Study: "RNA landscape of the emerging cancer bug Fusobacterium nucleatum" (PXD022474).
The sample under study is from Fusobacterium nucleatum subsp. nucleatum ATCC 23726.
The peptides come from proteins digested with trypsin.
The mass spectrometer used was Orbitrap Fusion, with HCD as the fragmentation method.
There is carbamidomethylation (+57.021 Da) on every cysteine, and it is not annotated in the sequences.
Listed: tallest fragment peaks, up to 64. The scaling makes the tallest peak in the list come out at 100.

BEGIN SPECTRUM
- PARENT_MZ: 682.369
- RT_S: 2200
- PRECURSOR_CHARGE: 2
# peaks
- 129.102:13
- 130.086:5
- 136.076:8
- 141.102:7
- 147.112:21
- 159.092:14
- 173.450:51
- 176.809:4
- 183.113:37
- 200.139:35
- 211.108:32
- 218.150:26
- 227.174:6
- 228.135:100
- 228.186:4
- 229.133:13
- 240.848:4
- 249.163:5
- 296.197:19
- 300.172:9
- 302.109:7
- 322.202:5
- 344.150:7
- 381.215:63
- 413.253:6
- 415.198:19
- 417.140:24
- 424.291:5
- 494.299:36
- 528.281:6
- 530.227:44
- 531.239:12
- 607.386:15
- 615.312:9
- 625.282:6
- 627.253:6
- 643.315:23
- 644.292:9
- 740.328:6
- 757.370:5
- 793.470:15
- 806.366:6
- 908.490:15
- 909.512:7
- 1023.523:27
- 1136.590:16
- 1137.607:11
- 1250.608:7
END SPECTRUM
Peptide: LNIDDWLIYAK
Posterior probability: 99%
Close rivals: none found
PTMs: none | Calculated mass: 1362.7184 Da | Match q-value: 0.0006 | Source protein: Organic solvent tolerance protein OstA (HMPREF0397_0253, D5RAL8) | Residues: 275-285
Peak identities: b2 (228.135), y3 (381.215), IDDW internal (530.227), y4 (494.299), a2 (200.139), b2-17 (211.108), y8 (1023.523), y2 (218.150), DDW internal (417.140), y1 (147.112), DWL internal (415.198), y9 (1136.590), y6 (793.470), y7 (908.490), y5 (607.386), imm(W) (159.092), y1-18 (129.102), WL internal (300.172), imm(Y) (136.076), WLI internal (413.253), b6-17 (740.328), LI internal (227.174), DWLI internal (528.281), y1-17 (130.086)